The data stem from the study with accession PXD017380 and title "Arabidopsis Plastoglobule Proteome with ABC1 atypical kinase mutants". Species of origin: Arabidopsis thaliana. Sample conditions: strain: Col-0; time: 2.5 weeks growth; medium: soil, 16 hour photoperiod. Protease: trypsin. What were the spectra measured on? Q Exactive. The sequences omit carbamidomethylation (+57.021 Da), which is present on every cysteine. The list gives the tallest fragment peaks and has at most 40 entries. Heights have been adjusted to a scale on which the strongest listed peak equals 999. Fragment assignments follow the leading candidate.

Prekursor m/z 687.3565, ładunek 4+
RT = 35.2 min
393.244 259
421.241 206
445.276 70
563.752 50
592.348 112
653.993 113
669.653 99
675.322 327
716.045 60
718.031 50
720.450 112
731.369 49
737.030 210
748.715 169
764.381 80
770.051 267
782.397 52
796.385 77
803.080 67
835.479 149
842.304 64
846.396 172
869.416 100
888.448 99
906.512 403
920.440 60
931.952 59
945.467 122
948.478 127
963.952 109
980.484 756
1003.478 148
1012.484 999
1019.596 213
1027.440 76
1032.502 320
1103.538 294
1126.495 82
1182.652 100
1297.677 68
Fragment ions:
y4	445.276
y5	592.348
y6	720.450
y7	835.479
y8	906.512
y9	1019.596
y10	1182.652
y11	1297.677
y13(2+)	796.385
y15(2+)	920.440
y16(2+)	963.952
y17(2+)	1012.484
y17(3+)	675.322
y18(3+)	718.031
y19(3+)	737.030
y20(3+)	770.051
y21(3+)	803.080
y13-CH4SO(2+)	764.381
y16-CH4SO(2+)	931.952
y17-CH4SO(2+)	980.484
y17-H2O(2+)	1003.478
b4-H2O	421.241
Candidates:
  EPLVVGKPSTFM(+15.99)M(+15.99)DYLADKFGIQK (99%)
PTMs: oxidation on M12 and oxidation on M13 | Formula: C125H196N28O37S2 | Precursor mass error: +7.7 ppm | Cleavages seen: 16 of 23 | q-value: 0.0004 | Neutral mass: 2745.397 Da | Order not fixed by the main ion series: E1-L3, T10-F11, G21-K24